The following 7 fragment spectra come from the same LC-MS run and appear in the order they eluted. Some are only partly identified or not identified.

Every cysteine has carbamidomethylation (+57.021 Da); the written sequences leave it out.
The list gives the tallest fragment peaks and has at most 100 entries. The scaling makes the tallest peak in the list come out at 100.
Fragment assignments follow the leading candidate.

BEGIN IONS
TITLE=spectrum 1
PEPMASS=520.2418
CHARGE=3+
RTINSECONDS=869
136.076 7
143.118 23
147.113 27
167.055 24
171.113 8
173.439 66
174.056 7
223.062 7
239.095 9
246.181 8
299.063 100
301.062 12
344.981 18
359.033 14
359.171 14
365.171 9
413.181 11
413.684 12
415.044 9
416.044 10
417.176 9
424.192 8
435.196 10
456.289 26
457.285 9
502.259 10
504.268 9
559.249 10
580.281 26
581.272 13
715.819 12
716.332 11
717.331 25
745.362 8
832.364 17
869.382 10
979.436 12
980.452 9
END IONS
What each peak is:
147.113: y1
246.181: y2
717.331: y6
359.171: y6 2+
832.364: y7
715.819: y12 2+
580.281: b5
979.436: b8
413.181: b7-NH3 2+
413.684: b7-NH3 2+ isotope
Peptide call: KANEHFN(deam)HCSSVK (leaning) or KAN(deam)EHFNHCSSVK (doubtful)

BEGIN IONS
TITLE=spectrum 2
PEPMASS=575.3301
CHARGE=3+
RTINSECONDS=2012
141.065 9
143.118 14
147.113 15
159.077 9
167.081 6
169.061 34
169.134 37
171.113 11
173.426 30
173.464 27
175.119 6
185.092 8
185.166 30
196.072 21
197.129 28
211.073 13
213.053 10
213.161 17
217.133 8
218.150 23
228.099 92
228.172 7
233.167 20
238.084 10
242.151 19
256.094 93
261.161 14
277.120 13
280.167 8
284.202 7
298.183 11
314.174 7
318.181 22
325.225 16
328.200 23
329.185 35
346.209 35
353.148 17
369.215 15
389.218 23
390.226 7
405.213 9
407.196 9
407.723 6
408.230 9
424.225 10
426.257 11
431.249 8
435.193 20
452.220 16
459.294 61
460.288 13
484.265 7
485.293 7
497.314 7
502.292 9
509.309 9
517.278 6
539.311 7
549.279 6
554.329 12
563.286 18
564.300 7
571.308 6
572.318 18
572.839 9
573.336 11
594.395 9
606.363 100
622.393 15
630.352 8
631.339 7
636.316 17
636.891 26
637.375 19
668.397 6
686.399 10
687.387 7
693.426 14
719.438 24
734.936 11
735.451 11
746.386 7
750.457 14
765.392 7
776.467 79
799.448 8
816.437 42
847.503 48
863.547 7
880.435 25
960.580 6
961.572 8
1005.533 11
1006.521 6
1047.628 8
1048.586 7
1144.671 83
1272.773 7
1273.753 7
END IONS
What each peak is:
147.113: y1
218.150: y2
346.209: y3
459.294: y4
606.363: y5
719.438: y6
776.467: y7
847.503: y8
960.580: y9
1047.628: y10
1144.671: y11
572.839: y11 2+
1272.773: y12
636.891: y12 2+
734.936: y14 2+
256.094: b2
353.148: b3
452.220: b4
1005.533: b10
328.200: y3-H2O
329.185: y3-NH3
238.084: b2-H2O
435.193: b4-NH3
563.286: b5-NH3
746.386: b7-H2O
228.099: a2
143.118: int(GL-CO)
167.081: int(PS-H2O)
169.134: int(PV-CO)
171.113: int(GL)
185.092: int(PS)
197.129: int(PV)
228.172: int(VK)
233.167: int(LF-CO)
242.151: int(IQ)
261.161: int(LF)
318.181: int(GLF)
325.225: int(PVK)
369.215: int(PSLA)
389.218: int(FIQ)
509.309: int(PVKPS)
622.393: int(PVKPSL)
573.336: y11 2+ isotope
Peptide call: (+26)-DNPVKPSLAGLFIQAK (fairly confident)
Precursor mass error: +0.9 ppm

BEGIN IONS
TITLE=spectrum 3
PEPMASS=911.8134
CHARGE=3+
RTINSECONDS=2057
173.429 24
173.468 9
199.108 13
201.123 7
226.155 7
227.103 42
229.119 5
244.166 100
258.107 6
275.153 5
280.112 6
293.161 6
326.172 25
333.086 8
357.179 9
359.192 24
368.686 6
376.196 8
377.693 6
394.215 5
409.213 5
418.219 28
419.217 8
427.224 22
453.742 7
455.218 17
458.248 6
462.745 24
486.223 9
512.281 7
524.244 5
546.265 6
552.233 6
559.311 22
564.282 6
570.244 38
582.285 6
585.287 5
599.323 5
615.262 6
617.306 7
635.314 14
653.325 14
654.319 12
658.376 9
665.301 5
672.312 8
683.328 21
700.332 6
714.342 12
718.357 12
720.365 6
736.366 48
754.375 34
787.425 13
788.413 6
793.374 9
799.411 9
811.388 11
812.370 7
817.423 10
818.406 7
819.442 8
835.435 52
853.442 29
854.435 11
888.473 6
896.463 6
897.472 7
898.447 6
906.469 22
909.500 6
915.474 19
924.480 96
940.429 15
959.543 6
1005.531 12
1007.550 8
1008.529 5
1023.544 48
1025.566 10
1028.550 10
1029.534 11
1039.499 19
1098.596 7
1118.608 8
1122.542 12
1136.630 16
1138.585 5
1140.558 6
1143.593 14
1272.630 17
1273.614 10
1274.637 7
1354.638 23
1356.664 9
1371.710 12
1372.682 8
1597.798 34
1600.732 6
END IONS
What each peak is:
244.166: y2
359.192: y3
559.311: y5
658.376: y6
787.425: y7
915.474: y8
458.248: y8 2+
1028.550: y9
1143.593: y10
1272.630: y11
1371.710: y12
1597.798: y14
799.411: y14 2+
293.161: b2
394.215: b3
582.285: b5
653.325: b6
754.375: b7
377.693: b7 2+
853.442: b8
427.224: b8 2+
924.480: b9
462.745: b9 2+
1023.544: b10
512.281: b10 2+
1136.630: b11
1138.585: b21 2+
226.155: y2-H2O
897.472: y8-H2O
898.447: y8-NH3
896.463: y16-H2O 2+
275.153: b2-H2O
376.196: b3-H2O
564.282: b5-H2O
635.314: b6-H2O
736.366: b7-H2O
368.686: b7-H2O 2+
835.435: b8-H2O
418.219: b8-H2O 2+
906.469: b9-H2O
453.742: b9-H2O 2+
1005.531: b10-H2O
1118.608: b11-H2O
1029.534: b19-H2O 2+
199.108: int(PE-CO)
201.123: int(TV)
227.103: int(PE)
229.119: int(EV)
258.107: int(QE)
326.172: int(PEV)
357.179: int(DIQ)
486.223: int(EDIQ)
570.244: int(PEVED)
683.328: int(PEVEDI)
Peptide call: (ac)-IHTSTATVAVLPEVEDIQEVTVDPK (fairly confident)
Chemical formula: C120H197N29O43 | Precursor mass error: +2.3 ppm

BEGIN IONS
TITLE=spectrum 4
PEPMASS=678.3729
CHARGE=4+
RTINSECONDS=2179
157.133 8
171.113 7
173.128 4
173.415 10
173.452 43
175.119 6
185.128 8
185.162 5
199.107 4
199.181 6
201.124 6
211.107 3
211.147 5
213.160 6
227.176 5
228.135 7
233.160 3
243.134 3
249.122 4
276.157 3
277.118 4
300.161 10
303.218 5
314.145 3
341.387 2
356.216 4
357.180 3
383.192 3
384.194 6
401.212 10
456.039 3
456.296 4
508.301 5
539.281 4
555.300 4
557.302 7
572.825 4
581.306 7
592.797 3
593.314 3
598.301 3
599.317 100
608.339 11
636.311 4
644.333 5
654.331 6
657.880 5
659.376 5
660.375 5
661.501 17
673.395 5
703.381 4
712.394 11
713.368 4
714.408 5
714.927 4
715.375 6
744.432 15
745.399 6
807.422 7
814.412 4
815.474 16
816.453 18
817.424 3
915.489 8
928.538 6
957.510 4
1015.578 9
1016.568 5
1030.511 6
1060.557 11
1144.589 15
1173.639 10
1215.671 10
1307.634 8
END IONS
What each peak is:
175.119: y1
303.218: y2
673.395: y5
744.432: y6
815.474: y7
1015.578: y9
508.301: y9 2+
572.825: y10 2+
1215.671: y11
608.339: y11 2+
657.880: y12 2+
714.408: y13 2+
228.135: b2
357.180: b3
592.797: b11 2+
211.107: b2-NH3
Peptide call: VQEIKDLN(deam)GDAVLVAESIAAQIEKR (fairly confident)
Chemical formula: C117H200N32O41 | Precursor mass error: +2.8 ppm

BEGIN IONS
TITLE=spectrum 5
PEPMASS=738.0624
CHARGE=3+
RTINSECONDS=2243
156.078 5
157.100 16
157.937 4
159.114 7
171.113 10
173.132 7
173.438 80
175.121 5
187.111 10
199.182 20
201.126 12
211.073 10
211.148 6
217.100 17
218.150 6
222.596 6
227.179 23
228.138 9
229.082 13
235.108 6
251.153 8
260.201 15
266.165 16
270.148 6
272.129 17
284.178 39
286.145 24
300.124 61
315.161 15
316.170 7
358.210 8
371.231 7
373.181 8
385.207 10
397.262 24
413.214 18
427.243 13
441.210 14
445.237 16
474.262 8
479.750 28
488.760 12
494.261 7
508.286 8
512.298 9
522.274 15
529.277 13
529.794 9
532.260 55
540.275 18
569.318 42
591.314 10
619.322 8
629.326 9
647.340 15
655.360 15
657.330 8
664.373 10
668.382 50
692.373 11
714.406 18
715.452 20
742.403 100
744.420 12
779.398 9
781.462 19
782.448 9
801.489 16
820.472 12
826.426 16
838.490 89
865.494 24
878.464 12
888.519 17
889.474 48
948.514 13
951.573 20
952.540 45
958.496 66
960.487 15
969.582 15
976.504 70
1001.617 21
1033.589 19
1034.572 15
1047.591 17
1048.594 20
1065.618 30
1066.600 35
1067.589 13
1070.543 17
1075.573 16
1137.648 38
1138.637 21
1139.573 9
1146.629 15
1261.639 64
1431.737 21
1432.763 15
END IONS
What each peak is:
284.178: y2
397.262: y3
512.298: y4
668.382: y6
781.462: y7
838.490: y8
951.573: y9
1066.600: y10
1137.648: y11
569.318: y11 2+
532.260: b4
315.161: b5 2+
742.403: b6
889.474: b7
445.237: b7 2+
976.504: b8
488.760: b8 2+
1075.573: b9
1261.639: b11
1431.737: b13
266.165: y2-H2O
820.472: y8-H2O
1048.594: y10-H2O
222.596: b3-NH3 2+
958.496: b8-H2O
479.750: b8-H2O 2+
529.277: b9-H2O 2+
714.406: a6
948.514: a8
157.100: int(VG)
159.114: int(SV-CO)
187.111: int(SV)
211.148: int(PI)
251.153: int(LH)
272.129: int(VGD)
286.145: int(VAD)
316.170: int(FAP)
Peptide call: (ac)-DRFAPIFSVADLGIVGDLHK (tentative)

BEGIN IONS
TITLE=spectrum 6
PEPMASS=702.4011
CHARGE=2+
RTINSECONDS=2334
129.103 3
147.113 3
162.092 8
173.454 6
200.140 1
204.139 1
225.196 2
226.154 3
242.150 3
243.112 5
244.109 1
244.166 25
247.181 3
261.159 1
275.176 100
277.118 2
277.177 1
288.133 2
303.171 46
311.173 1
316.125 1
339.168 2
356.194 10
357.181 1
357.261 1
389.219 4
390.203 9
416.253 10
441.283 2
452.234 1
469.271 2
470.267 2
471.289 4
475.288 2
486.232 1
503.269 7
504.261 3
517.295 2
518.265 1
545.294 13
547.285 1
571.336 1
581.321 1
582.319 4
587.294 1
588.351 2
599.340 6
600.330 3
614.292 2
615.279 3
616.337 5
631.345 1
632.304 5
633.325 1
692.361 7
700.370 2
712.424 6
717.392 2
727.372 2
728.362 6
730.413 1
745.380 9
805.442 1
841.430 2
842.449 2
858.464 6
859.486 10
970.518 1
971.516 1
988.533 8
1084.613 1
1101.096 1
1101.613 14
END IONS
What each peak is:
147.113: y1
244.166: y2
471.289: y4
599.340: y5
712.424: y6
859.486: y7
988.533: y8
1101.613: y9
303.171: b2
416.253: b3
545.294: b4
692.361: b5
805.442: b6
129.103: y1-H2O
226.154: y2-H2O
582.319: y5-NH3
970.518: y8-H2O
971.516: y8-NH3
1084.613: y9-NH3
162.092: a1
275.176: a2
517.295: a4
242.150: int(IQ)
261.159: int(FI)
277.118: int(EF)
389.219: int(FIQ)
469.271: int(IQNI)
Peptide call: (+26)-YLLEFIQNIPK (fairly confident)
Precursor mass error: +1.1 ppm

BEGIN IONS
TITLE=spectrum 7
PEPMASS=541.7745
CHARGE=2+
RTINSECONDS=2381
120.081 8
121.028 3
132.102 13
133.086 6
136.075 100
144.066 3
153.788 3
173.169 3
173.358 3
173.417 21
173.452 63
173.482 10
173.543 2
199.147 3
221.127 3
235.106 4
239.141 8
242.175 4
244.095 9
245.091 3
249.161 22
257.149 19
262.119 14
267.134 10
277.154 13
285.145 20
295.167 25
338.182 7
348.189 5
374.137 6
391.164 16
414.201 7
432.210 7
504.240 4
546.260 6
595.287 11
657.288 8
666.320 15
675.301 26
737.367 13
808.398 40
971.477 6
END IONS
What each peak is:
132.102: y1
295.167: y2
285.145: b2
432.210: b3
546.260: b4
675.301: b5
277.154: y2-H2O
267.134: b2-H2O
414.201: b3-H2O
657.288: b5-H2O
144.066: a1
257.149: a2
244.095: int(NE)
262.119: int(FN)
391.164: int(FNE)
120.081: imm(F)
136.075: imm(Y)
Peptide call: (ac)-EIFNEIYL (tentative) or (ac)-EIFNELYL (tentative)

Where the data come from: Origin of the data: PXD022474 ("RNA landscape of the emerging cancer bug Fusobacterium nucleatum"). The sample material stems from Fusobacterium nucleatum subsp. nucleatum ATCC 23726. Recorded for this sample: strain: ATCC 23726. The peptides result from digestion with trypsin. The mass spectrometer used was Orbitrap Fusion, with HCD as the fragmentation method.